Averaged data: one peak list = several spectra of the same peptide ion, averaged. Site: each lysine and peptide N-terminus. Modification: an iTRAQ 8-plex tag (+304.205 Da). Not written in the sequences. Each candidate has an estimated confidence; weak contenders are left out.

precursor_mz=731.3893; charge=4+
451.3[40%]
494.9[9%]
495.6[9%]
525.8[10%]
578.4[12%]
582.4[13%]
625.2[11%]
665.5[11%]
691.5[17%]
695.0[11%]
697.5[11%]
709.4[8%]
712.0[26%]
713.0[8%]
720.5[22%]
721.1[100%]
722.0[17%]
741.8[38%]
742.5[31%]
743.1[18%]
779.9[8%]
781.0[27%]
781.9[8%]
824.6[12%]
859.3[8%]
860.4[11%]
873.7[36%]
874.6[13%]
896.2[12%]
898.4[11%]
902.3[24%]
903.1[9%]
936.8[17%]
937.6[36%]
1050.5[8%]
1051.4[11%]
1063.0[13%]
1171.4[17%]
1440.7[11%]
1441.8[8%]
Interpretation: SSVLMDIKPWDDETDMK [99%]
Chemical formula: C107[13C]21H208N29[15N]3O40S2
Theoretical neutral mass: 2921.5283 Da
Source protein: Elongation factor 1-delta 2 (At2g18110, Q9SI20)
Organism: Arabidopsis thaliana
Order taken from the database: S1-V3, D6-I7, P9-E13
Peak assignments: {"y1": 451.3, "b7^2+": 525.8, "b3": 578.4, "y2": 582.4, "y10^3+": 625.2, "b4": 691.5, "y3": 697.5, "y9-H2O^2+": 712.0, "y9^2+": 721.1, "b8^2+": 741.8, "y10^2+": 936.8, "b7": 1050.5, "y12^2+": 1051.4, "b13^2+": 1063.0, "b15^2+": 1171.4, "y9": 1440.7, "y9 M+1": 1441.8}

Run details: The analysed material came from Arabidopsis thaliana. Fragmented by CID. MS2 resolution: low (0.5 m/z tolerance).